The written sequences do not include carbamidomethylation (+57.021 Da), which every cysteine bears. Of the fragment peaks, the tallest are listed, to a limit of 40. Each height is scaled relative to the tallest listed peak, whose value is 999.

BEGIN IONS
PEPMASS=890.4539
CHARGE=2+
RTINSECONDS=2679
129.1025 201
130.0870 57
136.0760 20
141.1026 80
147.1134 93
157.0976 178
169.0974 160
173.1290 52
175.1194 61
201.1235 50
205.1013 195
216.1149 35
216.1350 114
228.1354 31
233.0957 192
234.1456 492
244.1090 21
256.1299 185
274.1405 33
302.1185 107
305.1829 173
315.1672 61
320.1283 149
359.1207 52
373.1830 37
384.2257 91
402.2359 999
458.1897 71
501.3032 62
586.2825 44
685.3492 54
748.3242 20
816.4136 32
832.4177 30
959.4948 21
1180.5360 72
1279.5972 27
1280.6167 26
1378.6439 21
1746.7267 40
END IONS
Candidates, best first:
1. TMSLNFKDENVVPASK (99%)
Modifications: none
Mass error: +3.3 ppm
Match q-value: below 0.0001
Neutral mass: 1778.893 Da
Residues whose order the peaks leave open: T1-M2, L4-N10
Explained peaks: 147.1134 is y1 | 234.1456 is y2 | 305.1829 is y3 | 402.2359 is y4 | 501.3032 is y5 | 233.0957 is b2 | 320.1283 is b3 | 1180.5360 is b10 | 1279.5972 is b11 | 129.1025 is y1-H2O | 130.0870 is y1-NH3 | 216.1350 is y2-H2O | 384.2257 is y4-H2O | 302.1185 is b3-H2O | 205.1013 is a2 | 141.1026 is int. PA-CO | 169.0974 is int. PA | 173.1290 is int. SL-CO | 201.1235 is int. SL | 228.1354 is int. LN | 256.1299 is int. PAS | 315.1672 is int. SLN | 359.1207 is int. DEN | 458.1897 is int. DENV

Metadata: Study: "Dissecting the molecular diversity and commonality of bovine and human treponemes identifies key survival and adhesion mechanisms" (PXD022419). The sample: material: cell pellet. The enzyme used for digestion was trypsin. Instrument used: Q Exactive.